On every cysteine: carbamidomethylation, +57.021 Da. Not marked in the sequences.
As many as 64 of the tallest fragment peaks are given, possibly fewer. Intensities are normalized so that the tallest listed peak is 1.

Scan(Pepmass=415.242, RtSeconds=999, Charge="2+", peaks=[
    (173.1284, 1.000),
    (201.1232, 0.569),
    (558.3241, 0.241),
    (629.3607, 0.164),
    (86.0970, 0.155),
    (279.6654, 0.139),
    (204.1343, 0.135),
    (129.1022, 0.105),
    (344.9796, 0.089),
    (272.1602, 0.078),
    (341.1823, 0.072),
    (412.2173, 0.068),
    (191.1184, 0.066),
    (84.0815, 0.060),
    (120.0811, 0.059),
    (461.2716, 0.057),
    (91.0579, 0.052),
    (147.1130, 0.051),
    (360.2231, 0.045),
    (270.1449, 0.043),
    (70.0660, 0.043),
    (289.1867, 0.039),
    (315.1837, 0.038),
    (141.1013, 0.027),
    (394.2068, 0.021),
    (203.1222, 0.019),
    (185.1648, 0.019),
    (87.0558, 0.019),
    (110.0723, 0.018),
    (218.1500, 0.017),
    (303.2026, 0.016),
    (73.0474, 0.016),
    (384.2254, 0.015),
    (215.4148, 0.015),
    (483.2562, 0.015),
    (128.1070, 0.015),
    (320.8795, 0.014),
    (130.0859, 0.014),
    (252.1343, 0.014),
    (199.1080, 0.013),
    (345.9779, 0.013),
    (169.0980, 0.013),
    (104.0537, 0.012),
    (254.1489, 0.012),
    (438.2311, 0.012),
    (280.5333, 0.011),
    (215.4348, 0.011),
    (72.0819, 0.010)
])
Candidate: SLAPTAAAK
Confidence: confident, 99%
Could also be: -
Molecular formula: C36H64N10O12
Explained intensity: 82%
Cleavages seen: 7 of 8
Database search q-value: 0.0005
Species: Homo sapiens
Stretches of unproven order: S1-L2
Peak labels: immonium P (70.0660); immonium K-NH3 (84.0815); immonium L/I (86.0970); y1-H2O+ (129.1022); y1-NH3+ (130.0859); internal AP-CO (141.1013); y1+ (147.1130); internal AP (169.0980); a2+ (173.1284); internal PT (199.1080); b2+ (201.1232); y2+ (218.1500); internal APT-H2O (252.1343); b3-H2O+ (254.1489); internal APT (270.1449); b3+ (272.1602); y6++ (279.6654); y3+ (289.1867); y7++ (315.1837); internal APTA (341.1823); y4+ (360.2231); internal PTAAA (412.2173); y5+ (461.2716); y6+ (558.3241); y7+ (629.3607)

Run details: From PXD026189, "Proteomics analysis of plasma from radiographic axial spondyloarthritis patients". This sample is of Homo sapiens origin. Recorded for this sample: material: depleted plasma; time: baseline; treatment: none (pre-treatment); clinical group: axial spondyloarthritis, non-responder. Protein digestion was performed with trypsin. Mass spectrometer: Q Exactive HF.